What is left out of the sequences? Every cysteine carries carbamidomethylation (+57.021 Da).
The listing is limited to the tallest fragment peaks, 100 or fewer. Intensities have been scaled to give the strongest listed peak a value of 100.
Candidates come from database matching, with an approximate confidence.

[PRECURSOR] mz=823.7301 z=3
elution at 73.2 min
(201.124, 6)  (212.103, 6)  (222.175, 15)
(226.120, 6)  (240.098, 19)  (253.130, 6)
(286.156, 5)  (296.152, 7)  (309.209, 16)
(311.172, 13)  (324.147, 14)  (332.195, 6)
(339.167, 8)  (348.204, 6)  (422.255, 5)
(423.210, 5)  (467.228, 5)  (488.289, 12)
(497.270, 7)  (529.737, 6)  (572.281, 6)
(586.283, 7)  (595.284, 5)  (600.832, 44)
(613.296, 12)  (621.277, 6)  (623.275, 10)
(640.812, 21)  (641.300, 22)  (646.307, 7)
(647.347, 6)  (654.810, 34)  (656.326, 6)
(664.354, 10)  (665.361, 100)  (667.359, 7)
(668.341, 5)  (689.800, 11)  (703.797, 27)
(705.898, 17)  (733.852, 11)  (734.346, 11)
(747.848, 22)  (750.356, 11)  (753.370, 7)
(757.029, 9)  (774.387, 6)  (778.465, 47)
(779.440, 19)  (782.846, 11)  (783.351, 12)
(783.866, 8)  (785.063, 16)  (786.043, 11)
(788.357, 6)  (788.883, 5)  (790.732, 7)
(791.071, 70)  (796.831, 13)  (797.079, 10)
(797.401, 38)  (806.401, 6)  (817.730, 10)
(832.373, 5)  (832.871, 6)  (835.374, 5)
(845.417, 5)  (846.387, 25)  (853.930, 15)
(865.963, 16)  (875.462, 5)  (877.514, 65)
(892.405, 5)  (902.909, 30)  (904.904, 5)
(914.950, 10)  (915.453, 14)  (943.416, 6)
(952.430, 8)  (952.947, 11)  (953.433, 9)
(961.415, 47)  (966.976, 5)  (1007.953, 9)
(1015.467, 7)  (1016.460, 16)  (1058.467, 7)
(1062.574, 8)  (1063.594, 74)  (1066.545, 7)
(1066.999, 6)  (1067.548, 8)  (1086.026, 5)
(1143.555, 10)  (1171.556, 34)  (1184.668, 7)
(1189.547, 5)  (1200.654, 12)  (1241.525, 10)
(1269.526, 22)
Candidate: LSSESHHGGS(ph)PIHWVLPAGMSAK(+4) (prob. 99%)
Matched intensity: 59%
Cleavages seen: 13 of 22
Protein's organism: Homo sapiens
Ion assignments:
| m/z | ion |
|---|---|
| 201.124 | b_2 |
| 222.175 | y_2 |
| 226.120 | int. PAG |
| 286.156 | int. WV |
| 296.152 | int. HW-CO |
| 309.209 | y_3 |
| 324.147 | int. HW |
| 348.204 | int. PIH |
| 497.270 | y_5 |
| 529.737 | b_11-H3PO4 2+ |
| 586.283 | b_12-H3PO4 2+ |
| 600.832 | y_11 2+ |
| 613.296 | a_6 |
| 623.275 | b_6-H2O |
| 641.300 | b_6 |
| 647.347 | y_7-H2O |
| 654.810 | b_13-H3PO4 2+ |
| 665.361 | y_7 |
| 703.797 | b_13 2+ |
| 705.898 | y_13 2+ |
| 747.848 | b_14-H3PO4 2+ |
| 757.029 | y_21 3+ |
| 791.071 | prec-H3PO4 3+ |
| 796.831 | b_14 2+ |
| 817.730 | prec-H2O 3+ |
| 835.374 | b_8 |
| 853.930 | b_16-H3PO4 2+ |
| 865.963 | y_17-H3PO4 2+ |
| 877.514 | y_9 |
| 892.405 | b_9 |
| 902.909 | b_16 2+ |
| 914.950 | y_17 2+ |
| 915.453 | y_17 2+ isotope |
| 961.415 | b_10-H3PO4 |
| 1015.467 | b_19 2+ |
| 1058.467 | b_11-H3PO4 |
| 1063.594 | y_10 |
| 1171.556 | b_12-H3PO4 |
| 1200.654 | y_11 |
| 1269.526 | b_12 |

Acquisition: Organism(s): Homo sapiens. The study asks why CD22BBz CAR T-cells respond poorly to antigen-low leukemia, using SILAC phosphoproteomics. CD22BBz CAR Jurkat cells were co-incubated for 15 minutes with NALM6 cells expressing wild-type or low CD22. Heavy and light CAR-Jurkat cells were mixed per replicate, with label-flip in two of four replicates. Sample details: strain: Jurkat (CD22BBz CAR clone) co-incubated with NALM6; material: cells; time: 15 min co-incubation; extract: phosphopeptides (TiO2 and Fe-NTA enrichment); fraction: high pH fraction 11. Cleaved with trypsin. The measurements used Q Exactive HF-X as the mass spectrometer and HCD for fragmentation.